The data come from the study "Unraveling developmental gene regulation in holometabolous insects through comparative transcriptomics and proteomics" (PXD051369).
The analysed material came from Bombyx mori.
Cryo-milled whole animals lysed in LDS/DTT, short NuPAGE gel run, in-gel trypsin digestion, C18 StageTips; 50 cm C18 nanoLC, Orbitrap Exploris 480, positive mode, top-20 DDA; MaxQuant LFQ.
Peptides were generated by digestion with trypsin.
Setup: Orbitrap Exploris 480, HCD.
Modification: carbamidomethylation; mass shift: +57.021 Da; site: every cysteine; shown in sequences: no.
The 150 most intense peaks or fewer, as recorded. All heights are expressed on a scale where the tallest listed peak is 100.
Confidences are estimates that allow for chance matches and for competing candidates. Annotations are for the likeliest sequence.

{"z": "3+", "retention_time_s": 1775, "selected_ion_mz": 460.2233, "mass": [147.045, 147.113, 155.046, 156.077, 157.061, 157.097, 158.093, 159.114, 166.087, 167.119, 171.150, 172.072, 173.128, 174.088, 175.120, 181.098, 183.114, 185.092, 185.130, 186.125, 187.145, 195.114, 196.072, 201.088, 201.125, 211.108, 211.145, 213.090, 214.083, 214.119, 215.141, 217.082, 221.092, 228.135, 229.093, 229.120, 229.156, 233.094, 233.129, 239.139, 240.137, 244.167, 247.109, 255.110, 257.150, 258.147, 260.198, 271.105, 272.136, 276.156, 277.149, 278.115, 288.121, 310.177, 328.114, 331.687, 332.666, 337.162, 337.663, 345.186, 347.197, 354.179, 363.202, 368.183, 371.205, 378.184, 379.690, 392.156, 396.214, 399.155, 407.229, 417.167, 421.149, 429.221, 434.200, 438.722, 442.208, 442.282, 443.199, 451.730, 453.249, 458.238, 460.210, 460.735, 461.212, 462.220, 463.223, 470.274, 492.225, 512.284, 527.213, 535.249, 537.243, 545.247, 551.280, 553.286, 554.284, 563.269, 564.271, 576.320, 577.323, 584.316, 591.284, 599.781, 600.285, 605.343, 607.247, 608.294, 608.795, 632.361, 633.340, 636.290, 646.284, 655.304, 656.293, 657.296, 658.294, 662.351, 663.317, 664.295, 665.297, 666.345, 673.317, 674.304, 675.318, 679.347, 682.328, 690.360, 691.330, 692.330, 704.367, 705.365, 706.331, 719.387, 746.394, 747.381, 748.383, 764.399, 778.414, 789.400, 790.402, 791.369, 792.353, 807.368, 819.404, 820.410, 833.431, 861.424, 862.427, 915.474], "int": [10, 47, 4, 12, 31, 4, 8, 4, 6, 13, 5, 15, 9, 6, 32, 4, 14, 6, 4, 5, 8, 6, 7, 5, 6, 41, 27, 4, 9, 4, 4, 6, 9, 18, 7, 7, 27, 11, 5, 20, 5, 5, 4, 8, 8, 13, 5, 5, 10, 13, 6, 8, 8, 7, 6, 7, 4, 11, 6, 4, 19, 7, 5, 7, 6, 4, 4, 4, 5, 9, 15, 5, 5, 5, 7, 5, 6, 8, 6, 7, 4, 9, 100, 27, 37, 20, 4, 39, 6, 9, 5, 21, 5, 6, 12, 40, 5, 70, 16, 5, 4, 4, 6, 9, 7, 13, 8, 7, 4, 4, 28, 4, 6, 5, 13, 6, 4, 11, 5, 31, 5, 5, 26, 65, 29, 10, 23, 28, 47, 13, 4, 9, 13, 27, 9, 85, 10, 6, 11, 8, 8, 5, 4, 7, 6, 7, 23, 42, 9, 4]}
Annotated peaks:
* 147.11 = y1 +K
* 310.18 = y2 +Y
* 407.23 = y3 +P
* 551.28 = y5 +GS
* 679.35 = y6 +Q
* 778.41 = y7 +V
* 915.47 = y8 +H
* 458.24 = y8++
* 608.29 = y11++ +NGE
* 278.12 = b2 +YN
* 443.20 = b8++
* 535.25 = b10++ +SP
* 599.78 = y11-NH3++
* 600.29 = y11-NH3++ isotope
* 608.80 = y11++ isotope
Suggested sequence: YNGEHVQGSPYK - probable, 90%
Modifications: none | Theoretical neutral mass: 1377.6313 Da | Intensity explained: 9% | Bonds covered: 10 of 11 | Neutral mass: 1377.648 Da